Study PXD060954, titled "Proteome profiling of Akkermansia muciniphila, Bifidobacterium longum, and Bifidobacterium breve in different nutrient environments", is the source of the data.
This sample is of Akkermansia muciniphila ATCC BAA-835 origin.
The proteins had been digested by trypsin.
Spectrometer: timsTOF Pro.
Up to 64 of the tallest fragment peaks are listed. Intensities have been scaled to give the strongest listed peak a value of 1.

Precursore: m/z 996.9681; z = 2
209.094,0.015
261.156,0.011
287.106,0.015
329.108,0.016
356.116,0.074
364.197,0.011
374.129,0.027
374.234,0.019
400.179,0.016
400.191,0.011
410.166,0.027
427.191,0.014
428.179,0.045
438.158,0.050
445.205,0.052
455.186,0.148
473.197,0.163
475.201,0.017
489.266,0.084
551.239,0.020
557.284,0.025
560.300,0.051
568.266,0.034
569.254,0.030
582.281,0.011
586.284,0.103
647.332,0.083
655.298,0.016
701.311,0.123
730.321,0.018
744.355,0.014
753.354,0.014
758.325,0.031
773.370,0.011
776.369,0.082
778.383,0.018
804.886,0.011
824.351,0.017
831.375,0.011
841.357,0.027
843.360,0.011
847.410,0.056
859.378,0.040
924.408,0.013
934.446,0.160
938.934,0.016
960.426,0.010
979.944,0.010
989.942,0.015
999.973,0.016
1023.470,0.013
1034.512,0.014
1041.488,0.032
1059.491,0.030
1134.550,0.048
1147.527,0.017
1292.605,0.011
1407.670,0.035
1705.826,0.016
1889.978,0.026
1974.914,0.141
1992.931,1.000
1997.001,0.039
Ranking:
#1 GDNSVLDGTTVSAESADLNK (confidence 99%)
Calculated monoisotopic mass: 1991.9284 Da
Mass error: -3.4 ppm
Explained intensity: 77%
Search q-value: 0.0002
Protein: Outer membrane autotransporter barrel domain protein (Amuc_0687, B2UPY9)
Location: 296-315
Taxon: Akkermansia muciniphila
Neutral mass: 1991.922 Da
Order taken from the database: G1-S4, N19-K20
What each peak is:
261.156 → y(2)
356.116 → b(4)-H2O
374.129 → b(4)
374.234 → y(3)
445.205 → a(5)
455.186 → b(5)-H2O
473.197 → b(5)
489.266 → y(4)
560.300 → y(5)
568.266 → b(6)-H2O
569.254 → b(6)-NH3
586.284 → b(6)
647.332 → y(6)
701.311 → b(7)
758.325 → b(8)
776.369 → y(7)
831.375 → a(9)
841.357 → b(9)-H2O
847.410 → y(8)
859.378 → b(9)
934.446 → y(9)
960.426 → b(10)
1041.488 → b(11)-H2O
1059.491 → b(11)
1134.550 → y(11)
1407.670 → y(14)
1992.931 → precursor